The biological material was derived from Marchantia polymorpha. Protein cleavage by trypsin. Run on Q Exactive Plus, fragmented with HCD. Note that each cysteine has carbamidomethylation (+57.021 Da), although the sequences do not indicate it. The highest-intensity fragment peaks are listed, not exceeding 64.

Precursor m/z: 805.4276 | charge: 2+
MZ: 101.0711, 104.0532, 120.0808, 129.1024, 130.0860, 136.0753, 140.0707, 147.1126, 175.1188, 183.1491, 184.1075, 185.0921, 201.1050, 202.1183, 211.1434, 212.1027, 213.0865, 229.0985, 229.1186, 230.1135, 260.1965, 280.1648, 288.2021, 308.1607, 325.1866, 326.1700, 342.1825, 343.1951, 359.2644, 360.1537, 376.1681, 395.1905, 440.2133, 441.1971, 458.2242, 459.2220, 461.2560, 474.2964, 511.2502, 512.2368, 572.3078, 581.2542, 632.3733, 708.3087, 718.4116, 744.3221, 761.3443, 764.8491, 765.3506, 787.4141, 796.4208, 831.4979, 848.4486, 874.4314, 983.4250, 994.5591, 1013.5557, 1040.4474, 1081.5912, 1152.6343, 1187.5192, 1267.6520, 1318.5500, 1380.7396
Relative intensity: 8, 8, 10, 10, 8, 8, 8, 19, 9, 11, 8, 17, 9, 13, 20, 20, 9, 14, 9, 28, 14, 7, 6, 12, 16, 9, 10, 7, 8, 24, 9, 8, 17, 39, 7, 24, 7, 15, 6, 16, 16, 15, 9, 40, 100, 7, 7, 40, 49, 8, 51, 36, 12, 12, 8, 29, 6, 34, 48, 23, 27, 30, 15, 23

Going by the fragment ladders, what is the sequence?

The 2+ precursor at m/z 805.4276 corresponds to a neutral mass of 1608.841 Da.

Series: y; read from: C-terminus; start: water plus a proton (19.018):
y1 147.1126: +128.0948 = K
y2 260.1965: +113.0839 = L/I
y3 359.2644: +99.0679 = V
y4 474.2964: +115.0320 = D
y6 718.4116: +244.1152 = a mass that would fit F + P, or L/I + M
y7 831.4979: +113.0863 = L/I
y8 994.5591: +163.0612 = Y
y9 1081.5912: +87.0321 = S
y10 1152.6343: +71.0431 = A
y11 1267.6520: +115.0177 = D
y12 1380.7396: +113.0876 = L/I
From the last y ion to the whole peptide (MH+): 229.11 = a mass that would fit Q + T

b ladder (N-terminus first), start = proton (1.007):
b2 230.1135: +229.1062 = a mass that would fit Q + T
b3 343.1951: +113.0816 = L/I
b4 458.2242: +115.0291 = D

Sequence with mass gaps: <gap 229.1062>LDASYL<gap 244.1152>DVLK. L = Leu or Ile.

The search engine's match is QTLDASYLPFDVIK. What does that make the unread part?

Gap 229.1062 -> QT (229.106)
Gap 244.1152 -> PF (244.121)
Calculated mass 1608.840 Da; observed 1608.841 Da.

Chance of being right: 99%
Assignments:
  718.41 y6
  796.42 prec-H2O++
  1081.59 y9
  441.20 b4-NH3
  831.50 y7
  1267.65 y11
  994.56 y8
  230.11 b2
  360.15 internal-PFD
  459.22 internal-PFDV
  1152.63 y10
  1380.74 y12
  212.10 b2-H2O
  211.14 internal-LP
  147.11 y1
  440.21 b4-H2O
  512.24 b5-NH3
  325.19 b3-H2O
  572.31 internal-PFDVI
  474.30 y4
  260.20 y2
  202.12 a2
  874.43 b8-H2O
  183.15 internal-LP-CO
  120.08 imm(F)
  129.10 y1-H2O
  326.17 b3-NH3
  229.12 internal-LD
  213.09 b2-NH3
  130.09 y1-NH3
  136.08 imm(Y)
  101.07 a1
  359.26 y3
  761.34 b7-H2O
  458.22 b4
  343.20 b3
  511.25 b5-H2O